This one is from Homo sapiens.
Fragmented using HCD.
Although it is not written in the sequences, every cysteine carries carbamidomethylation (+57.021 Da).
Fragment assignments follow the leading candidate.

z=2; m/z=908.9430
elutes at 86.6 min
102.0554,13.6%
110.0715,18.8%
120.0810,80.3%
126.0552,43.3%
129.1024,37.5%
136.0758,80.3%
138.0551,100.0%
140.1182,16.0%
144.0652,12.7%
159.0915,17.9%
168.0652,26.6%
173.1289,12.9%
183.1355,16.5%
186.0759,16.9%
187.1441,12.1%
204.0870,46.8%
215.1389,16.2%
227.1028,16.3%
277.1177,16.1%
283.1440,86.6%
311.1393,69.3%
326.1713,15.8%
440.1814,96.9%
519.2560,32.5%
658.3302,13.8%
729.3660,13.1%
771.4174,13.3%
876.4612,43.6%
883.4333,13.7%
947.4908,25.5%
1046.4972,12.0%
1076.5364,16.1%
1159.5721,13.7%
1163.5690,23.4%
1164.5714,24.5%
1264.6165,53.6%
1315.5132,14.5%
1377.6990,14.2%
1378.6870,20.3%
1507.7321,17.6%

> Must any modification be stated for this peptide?
None.

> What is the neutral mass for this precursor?
Neutral mass = 2 × (m/z − 1.00728) = 1815.871 Da.

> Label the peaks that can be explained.
519.2560	y4
876.4612	y7 +PFL
947.4908	y8 +A
1076.5364	y9 +E
1163.5690	y10 +S
1264.6165	y11 +T
1377.6990	y12 +I
311.1393	b2 +YF
440.1814	b3 +E
283.1440	a2
187.1441	int(IT-CO)
215.1389	int(IT)
277.1177	int(FE)
658.3302	int(PFLHY)
771.4174	int(PFLHYL)
102.0554	imm(E)
110.0715	imm(H)
120.0810	imm(F)
136.0758	imm(Y)
1164.5714	y10 iso1

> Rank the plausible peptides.
1) YFEITSEAPFLHYLS (99%)

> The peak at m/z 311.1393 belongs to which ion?
Ion b2 is the peak at m/z 311.1393: the first 2 residues (YF), charge 1+.

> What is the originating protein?
Coronin-1A (CORO1A, P31146), residues 294 to 308.

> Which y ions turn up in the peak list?
y4, y7, y8, y9, y10, y11 and y12.

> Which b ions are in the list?
b2 and b3.